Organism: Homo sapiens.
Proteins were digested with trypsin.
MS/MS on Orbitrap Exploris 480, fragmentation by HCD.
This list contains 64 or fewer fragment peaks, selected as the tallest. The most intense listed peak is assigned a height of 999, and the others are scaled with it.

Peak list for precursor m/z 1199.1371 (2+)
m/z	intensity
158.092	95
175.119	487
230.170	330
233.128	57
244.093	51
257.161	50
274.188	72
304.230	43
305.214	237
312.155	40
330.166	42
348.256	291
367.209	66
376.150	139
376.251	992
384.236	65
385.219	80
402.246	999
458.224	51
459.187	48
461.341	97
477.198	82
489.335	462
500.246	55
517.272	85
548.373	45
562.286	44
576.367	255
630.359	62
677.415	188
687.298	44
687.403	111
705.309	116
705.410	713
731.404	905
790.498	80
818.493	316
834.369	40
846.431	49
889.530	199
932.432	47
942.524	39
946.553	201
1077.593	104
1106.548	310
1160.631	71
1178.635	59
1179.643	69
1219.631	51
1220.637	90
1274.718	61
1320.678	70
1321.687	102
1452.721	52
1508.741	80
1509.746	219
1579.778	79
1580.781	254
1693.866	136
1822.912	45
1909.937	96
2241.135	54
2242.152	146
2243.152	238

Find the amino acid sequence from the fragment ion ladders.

Precursor (2+) at m/z 1199.1371: neutral mass 2396.260 Da.

We read the y series from the C-terminus, starting from water plus a proton (19.018):
y1 175.119: +156.101 = R
y2 274.188: +99.069 = V
y3 402.246: +128.058 = Q
y4 517.272: +115.026 = D
y5 630.359: +113.087 = L/I
y6 731.404: +101.045 = T
y7 846.431: +115.027 = D
y9 1106.548: +260.117 = tentatively L/I + M(+15.99), or P + Y, order unknown
y10 1219.631: +113.083 = L/I
y11 1320.678: +101.047 = T
y13 1508.741: +188.063 = tentatively G + M, or S + T, order unknown
y14 1579.778: +71.037 = A
The whole peptide (MH+) lies 817.49 above the last y ion, matching an unresolved gap

With a proton (1.007) as the starting point, the b ladder from the N-terminus reads:
b1 376.251: +375.244 = A with the terminal +304.21
b2 489.335: +113.084 = L/I
b3 576.367: +87.032 = S
b4 705.410: +129.043 = E
b5 818.493: +113.083 = L/I
b6 889.530: +71.037 = A
b7 946.553: +57.023 = G
b8 1077.593: +131.040 = M
b9 1178.635: +101.042 = T

Reading, N- to C-terminus: [TMTpro]-ALSELAGMTL<gap 260.117>DTLDQVR (unresolved stretches are given as masses). L = Leu or Ile.

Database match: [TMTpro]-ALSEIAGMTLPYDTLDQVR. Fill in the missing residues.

PY weighs 260.116, for the gap of 260.117.
Whole peptide: calculated 2396.258 Da, measured 2396.260.

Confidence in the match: confident
Peaks accounted for: 175.119 -> y1; 274.188 -> y2; 402.246 -> y3; 517.272 -> y4; 630.359 -> y5; 731.404 -> y6; 846.431 -> y7; 1106.548 -> y9; 1219.631 -> y10; 1320.678 -> y11; 1508.741 -> y13; 1579.778 -> y14; 376.251 -> b1; 489.335 -> b2; 576.367 -> b3; 705.410 -> b4; 818.493 -> b5; 889.530 -> b6; 946.553 -> b7; 1077.593 -> b8; 1178.635 -> b9; 158.092 -> y1-17; 257.161 -> y2-17; 384.236 -> y3-18; 385.219 -> y3-17; 500.246 -> y4-17; 687.403 -> b4-18; 1160.631 -> b9-18; 348.256 -> a1; 461.341 -> a2; 548.373 -> a3; 677.415 -> a4; 790.498 -> a5; 244.093 -> internal DQ; 312.155 -> internal LSE-18; 330.166 -> internal LSE; 376.150 -> internal PYD; 458.224 -> internal TLDQ; 477.198 -> internal PYDT; 705.309 -> internal PYDTLD; 305.214 -> intact tag; 1179.643 -> b9 isotope; 1321.687 -> y11 isotope